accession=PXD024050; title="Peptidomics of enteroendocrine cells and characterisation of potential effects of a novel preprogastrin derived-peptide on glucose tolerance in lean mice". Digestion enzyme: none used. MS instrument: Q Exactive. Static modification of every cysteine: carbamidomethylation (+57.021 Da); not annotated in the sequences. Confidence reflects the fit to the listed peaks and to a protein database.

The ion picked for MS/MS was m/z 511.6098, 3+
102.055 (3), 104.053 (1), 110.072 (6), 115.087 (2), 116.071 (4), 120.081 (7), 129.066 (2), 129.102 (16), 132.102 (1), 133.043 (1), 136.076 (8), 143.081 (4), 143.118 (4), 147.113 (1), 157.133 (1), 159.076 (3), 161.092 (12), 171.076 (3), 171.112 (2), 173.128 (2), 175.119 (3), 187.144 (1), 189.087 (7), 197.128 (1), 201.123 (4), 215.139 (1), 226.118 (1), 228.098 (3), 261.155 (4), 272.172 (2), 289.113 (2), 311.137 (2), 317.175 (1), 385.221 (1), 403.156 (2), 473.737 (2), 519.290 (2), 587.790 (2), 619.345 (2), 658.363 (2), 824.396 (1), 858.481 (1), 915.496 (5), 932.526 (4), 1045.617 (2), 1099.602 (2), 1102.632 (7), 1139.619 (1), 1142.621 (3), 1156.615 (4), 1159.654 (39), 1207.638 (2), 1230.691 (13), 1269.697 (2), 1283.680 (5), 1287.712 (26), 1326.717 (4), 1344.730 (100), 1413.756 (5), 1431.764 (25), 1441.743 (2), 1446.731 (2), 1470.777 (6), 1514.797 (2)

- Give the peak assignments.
  129.066 -> internal-GA, 161.092 -> a(2)+, 171.076 -> b(2)-H2O+, 171.112 -> y(2)-H2O+, 173.128 -> internal-SL-CO, 189.087 -> b(2)+, 201.123 -> internal-SL, 228.098 -> b(3)-H2O+, 519.290 -> y(5)+, 658.363 -> y(6)-NH3+, 858.481 -> y(8)-NH3+, 915.496 -> y(9)-NH3+, 932.526 -> y(9)+, 1045.617 -> y(10)+, 1102.632 -> y(11)+, 1142.621 -> y(12)-NH3+, 1159.654 -> y(12)+, 1230.691 -> y(13)+, 1269.697 -> y(14)-H2O+, 1287.712 -> y(14)+, 1326.717 -> y(15)-H2O+, 1344.730 -> y(15)+, 1413.756 -> y(16)-H2O+, 1431.764 -> y(16)+

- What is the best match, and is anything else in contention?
  TSGGAGGLGSLRSSRLG
Assignment confidence: high, 99%
Next best: none

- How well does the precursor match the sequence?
  Referenced to the computed m/z of 511.6095, the error is +0.6 ppm.

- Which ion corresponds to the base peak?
  The ion at m/z 1344.730 is y(15)+, corresponding to the last 15 residues (GGAGGLGSLRSSRLG), charge 1+.

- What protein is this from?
  Desmin (Des, P31001), residues 59 to 75.

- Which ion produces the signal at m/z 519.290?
  m/z 519.290 is assigned as y(5)+, that is, the last 5 residues (SSRLG), charge 1+.